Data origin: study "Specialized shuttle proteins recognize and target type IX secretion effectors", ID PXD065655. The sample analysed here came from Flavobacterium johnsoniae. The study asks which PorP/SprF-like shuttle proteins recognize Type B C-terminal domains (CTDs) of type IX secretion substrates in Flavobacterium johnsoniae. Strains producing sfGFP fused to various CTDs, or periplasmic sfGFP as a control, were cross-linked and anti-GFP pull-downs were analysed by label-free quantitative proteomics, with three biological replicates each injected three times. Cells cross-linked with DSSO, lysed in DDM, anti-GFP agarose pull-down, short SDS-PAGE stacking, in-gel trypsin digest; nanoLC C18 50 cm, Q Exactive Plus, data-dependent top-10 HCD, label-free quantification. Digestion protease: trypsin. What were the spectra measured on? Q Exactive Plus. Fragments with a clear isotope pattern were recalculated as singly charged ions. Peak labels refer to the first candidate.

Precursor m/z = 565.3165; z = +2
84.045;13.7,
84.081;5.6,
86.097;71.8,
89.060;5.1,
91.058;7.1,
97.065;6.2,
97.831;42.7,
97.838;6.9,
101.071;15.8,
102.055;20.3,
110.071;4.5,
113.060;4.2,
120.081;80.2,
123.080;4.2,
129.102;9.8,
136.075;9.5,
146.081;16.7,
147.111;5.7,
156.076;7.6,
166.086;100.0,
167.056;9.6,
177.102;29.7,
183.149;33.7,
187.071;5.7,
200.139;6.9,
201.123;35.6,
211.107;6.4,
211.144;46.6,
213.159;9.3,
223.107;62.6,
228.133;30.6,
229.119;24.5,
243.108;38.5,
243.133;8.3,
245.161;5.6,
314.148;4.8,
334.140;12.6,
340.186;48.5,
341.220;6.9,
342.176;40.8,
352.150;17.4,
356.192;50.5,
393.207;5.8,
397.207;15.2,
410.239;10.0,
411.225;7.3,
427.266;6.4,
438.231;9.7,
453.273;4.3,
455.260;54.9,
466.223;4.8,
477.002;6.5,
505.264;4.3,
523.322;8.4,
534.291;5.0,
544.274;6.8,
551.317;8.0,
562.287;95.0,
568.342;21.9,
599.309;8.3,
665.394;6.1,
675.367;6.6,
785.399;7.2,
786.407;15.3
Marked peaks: imm E-H2O at 84.045, imm L/I at 86.097, imm Q at 101.071, imm E at 102.055, imm F at 120.081, y1 at 166.086, int. LP-CO at 183.149, int. EG at 187.071, a2 at 200.139, b2-NH3 at 211.107, int. LP at 211.144, int. VL at 213.159, y2 at 223.107, b2 at 228.133, int. NQ at 243.108, int. LE at 243.133, y3-H2O at 334.140, int. PLE at 340.186, int. QVL at 341.220, int. NQV at 342.176, y3 at 352.150, b3 at 356.192, int. PLEG at 397.207, a4 at 427.266, b4-NH3 at 438.231, int. LPLE at 453.273, b4 at 455.260, y5-H2O at 544.274, b5-NH3 at 551.317, y5 at 562.287, b5 at 568.342, b6 at 665.394, y6 at 675.367
Peptide call: INQVLPLEGF (confident)
PTMs: none
Formula: C53H84N12O15
Termini: one end was not made by the enzyme
Order not shown by the fragments: I1-N2